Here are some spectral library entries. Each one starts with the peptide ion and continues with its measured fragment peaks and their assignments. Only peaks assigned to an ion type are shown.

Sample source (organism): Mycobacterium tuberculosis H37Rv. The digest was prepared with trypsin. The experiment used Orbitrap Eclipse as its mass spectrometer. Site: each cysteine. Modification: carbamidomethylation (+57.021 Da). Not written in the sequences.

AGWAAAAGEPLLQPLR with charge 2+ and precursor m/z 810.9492
159.092 <0.37> immonium W,
175.119 <0.10> y1+,
226.119 <0.08> internal QP,
315.146 <0.33> b3+,
358.188 <0.09> a4+,
385.258 <0.26> y3+,
386.184 <0.30> b4+,
429.226 <0.20> a5+,
457.221 <0.26> b5+,
500.264 <0.16> a6+,
513.318 <0.12> y4+,
528.258 <0.26> b6+,
571.301 <0.07> a7+,
599.294 <0.13> b7+,
836.538 <0.92> y7+,
965.578 <0.17> y8+,
1022.603 <1.00> y9+,
1093.639 <0.73> y10+,
1164.676 <0.68> y11+,
1235.713 <0.44> y12+,
1306.748 <0.13> y13+,
1307.752 <0.13> y13+ isotope
ID confidence: confident, 99%

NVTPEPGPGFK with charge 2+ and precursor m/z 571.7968
127.087 <0.08> internal PG-CO,
155.082 <0.11> internal PG,
171.113 <0.09> internal TP-CO,
186.124 <0.55> a2+,
199.108 <0.08> internal TP,
214.119 <0.29> b2+,
227.103 <0.08> internal PE,
298.140 <0.07> b3-NH3+,
315.167 <0.13> b3+,
414.718 <0.11> y8++,
448.256 <0.11> y4+,
456.228 <0.09> internal PGPGF,
465.241 <0.08> y9++,
505.279 <0.06> y5+,
602.330 <1.00> y6+,
713.363 <0.10> y7-H2O+,
731.373 <0.07> y7+,
828.424 <0.52> y8+,
929.469 <0.42> y9+
ID confidence: confident, 99%